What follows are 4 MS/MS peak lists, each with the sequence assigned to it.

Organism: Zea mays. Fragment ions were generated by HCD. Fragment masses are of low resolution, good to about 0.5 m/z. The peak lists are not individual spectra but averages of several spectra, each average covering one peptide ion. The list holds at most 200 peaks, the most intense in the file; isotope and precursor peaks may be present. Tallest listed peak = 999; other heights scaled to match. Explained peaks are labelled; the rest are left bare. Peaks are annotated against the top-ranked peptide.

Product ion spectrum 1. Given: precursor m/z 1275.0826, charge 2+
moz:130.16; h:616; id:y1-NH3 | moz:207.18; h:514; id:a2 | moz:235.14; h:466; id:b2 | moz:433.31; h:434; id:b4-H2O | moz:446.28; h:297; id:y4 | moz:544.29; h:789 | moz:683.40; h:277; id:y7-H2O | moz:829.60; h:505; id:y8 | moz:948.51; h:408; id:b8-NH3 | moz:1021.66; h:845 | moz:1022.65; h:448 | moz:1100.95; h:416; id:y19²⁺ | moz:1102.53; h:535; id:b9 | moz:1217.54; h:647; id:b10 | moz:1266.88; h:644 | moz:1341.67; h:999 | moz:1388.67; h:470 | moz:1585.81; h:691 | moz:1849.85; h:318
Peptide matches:
1. SFDTLNTWHDEFLNQASPSDPK, probability 0.90
Stretches of unproven order: S1-F2, T4-H9, E11-N14, Q15-P18, S19-K22

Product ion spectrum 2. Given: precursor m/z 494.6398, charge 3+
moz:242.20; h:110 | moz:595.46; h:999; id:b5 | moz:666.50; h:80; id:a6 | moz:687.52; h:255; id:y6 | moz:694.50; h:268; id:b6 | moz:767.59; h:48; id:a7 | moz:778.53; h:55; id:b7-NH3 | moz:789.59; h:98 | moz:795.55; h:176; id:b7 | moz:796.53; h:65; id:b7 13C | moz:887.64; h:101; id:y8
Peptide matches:
1. RVPIEVTIGELKK, probability 0.90
Species: Zea mays
Stretches of unproven order: R1-E5, I8-K13

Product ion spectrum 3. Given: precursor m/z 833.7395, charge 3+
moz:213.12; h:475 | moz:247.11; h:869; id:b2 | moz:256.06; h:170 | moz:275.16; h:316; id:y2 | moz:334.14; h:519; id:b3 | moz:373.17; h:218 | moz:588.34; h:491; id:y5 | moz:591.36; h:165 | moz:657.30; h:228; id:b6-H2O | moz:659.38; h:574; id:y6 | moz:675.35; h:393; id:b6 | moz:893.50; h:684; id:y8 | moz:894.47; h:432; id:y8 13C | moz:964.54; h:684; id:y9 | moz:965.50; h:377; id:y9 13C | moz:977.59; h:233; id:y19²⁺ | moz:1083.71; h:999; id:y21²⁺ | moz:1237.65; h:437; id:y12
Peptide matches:
1. VFSPDEWSGSGLDGTAYAAAELKK, probability 0.90
Stretches of unproven order: V1-F2, P4-D5, W7-L12, D13-T15, Y17-A18, A20-L22

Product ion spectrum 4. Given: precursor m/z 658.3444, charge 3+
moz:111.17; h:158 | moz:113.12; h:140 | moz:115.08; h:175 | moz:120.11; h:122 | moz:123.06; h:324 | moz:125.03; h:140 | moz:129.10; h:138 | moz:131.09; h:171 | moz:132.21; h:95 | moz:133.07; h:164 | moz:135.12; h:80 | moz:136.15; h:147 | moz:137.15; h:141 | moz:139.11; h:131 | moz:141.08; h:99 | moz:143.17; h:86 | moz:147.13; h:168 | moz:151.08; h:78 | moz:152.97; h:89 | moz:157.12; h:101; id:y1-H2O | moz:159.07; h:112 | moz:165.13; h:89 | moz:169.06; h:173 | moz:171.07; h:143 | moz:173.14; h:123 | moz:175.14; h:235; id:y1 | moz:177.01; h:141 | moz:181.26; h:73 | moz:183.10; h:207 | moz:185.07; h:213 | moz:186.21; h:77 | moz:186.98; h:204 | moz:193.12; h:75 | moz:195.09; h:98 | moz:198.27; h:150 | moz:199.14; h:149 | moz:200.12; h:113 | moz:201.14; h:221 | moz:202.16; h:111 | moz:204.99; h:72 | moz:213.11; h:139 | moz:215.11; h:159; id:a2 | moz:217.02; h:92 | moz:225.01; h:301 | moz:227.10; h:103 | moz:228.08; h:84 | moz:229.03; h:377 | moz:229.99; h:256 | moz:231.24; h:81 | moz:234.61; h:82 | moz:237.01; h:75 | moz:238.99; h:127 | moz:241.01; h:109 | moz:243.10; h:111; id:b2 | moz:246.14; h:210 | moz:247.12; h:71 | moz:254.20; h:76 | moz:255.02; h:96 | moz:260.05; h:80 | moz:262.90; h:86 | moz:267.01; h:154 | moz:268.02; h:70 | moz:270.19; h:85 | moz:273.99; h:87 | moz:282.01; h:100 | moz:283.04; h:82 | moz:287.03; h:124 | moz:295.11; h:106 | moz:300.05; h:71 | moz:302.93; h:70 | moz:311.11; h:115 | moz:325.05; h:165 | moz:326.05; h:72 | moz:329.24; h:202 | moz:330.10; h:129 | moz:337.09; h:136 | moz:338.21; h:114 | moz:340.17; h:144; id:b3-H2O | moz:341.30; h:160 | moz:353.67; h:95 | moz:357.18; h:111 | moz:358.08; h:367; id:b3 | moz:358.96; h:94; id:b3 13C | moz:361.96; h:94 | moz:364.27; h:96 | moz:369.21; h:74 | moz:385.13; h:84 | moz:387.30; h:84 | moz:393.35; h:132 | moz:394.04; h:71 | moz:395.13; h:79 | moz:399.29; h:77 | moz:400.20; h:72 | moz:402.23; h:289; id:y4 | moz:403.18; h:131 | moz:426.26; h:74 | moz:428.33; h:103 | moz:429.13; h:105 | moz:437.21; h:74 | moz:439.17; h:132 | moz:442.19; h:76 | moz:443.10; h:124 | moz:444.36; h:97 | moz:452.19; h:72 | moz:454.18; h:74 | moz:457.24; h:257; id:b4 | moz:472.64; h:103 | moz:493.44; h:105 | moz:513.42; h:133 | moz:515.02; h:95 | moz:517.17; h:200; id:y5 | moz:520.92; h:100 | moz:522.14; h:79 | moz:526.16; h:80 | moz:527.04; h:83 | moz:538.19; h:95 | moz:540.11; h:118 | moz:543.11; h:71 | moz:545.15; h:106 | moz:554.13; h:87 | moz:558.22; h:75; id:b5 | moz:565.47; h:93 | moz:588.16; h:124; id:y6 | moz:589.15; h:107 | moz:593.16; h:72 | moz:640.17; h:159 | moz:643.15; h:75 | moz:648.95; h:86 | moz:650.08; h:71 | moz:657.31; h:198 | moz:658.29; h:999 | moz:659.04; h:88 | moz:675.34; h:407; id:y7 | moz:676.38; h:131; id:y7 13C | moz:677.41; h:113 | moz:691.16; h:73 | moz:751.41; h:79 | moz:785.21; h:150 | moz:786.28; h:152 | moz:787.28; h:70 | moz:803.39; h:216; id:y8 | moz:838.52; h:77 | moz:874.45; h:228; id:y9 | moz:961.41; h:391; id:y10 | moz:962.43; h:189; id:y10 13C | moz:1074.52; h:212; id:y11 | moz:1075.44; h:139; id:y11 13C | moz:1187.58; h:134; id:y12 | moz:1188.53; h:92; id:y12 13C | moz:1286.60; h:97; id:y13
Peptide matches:
1. [Acetyl]-SLDVTQ[Deamidated]VLLSAQSADGAVR, probability 0.95
Stretches of unproven order: S1-L2, G16-V18